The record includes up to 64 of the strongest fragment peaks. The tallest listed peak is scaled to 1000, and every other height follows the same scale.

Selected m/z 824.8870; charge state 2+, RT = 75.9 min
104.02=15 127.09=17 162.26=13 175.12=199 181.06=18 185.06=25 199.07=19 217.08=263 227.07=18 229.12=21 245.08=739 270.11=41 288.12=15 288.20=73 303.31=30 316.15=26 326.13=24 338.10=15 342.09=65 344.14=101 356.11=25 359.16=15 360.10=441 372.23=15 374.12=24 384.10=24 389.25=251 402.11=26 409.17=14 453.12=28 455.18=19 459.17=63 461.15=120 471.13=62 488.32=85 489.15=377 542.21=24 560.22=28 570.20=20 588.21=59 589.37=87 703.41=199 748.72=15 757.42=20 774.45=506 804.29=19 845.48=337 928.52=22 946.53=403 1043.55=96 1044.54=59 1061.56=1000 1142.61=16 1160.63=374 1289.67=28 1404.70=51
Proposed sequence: DEDEVDTAANTVTIR (prob. 0.99)
Chemical formula: C66H109N19O30 | Calculated mass: 1647.7588 Da | Explained intensity: 95% | Bonds covered: 13 of 14 | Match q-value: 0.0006 | Taxon: Stylophora pistillata | Precursor neutral mass: 1647.759 Da | Termini: one end was not made by the enzyme
Fragment ions:
mz,ion
1061.56,y10
245.08,b2
774.45,y7
360.10,b3
946.53,y9
489.15,b4
1160.63,y11
845.48,y8
217.08,a2
389.25,y3
703.41,y6
175.12,y1
461.15,a4
344.14,int(DEV)
1043.55,y10-H2O
589.37,y5
488.32,y4
288.20,y2
342.09,b3-H2O
459.17,int(DEVD)
471.13,b4-H2O
1044.54,y10-NH3
588.21,b5
1404.70,y13
270.11,int(DTA-H2O)
560.22,a5
1289.67,y12
316.15,int(VDT)
356.11,int(EDE-H2O)
326.13,int(DEV-H2O)
374.12,int(EDE)
928.52,y9-H2O
229.12,int(EV)
570.20,b5-H2O
757.42,y7-NH3
804.29,b7
227.07,b2-H2O
1142.61,y11-H2O
372.23,y3-NH3
359.16,int(DTAA)
288.12,int(DTA)

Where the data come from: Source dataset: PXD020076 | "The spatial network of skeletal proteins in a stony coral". The sample under study is from Stylophora pistillata. Recorded for this sample: material: skeleton (cleaned skeletal powder); treatment: BS3 cross-linking; extract: EDTA-soluble skeletal organic matrix. Peptides were generated by digestion with trypsin. Acquisition instrument: Q Exactive HF.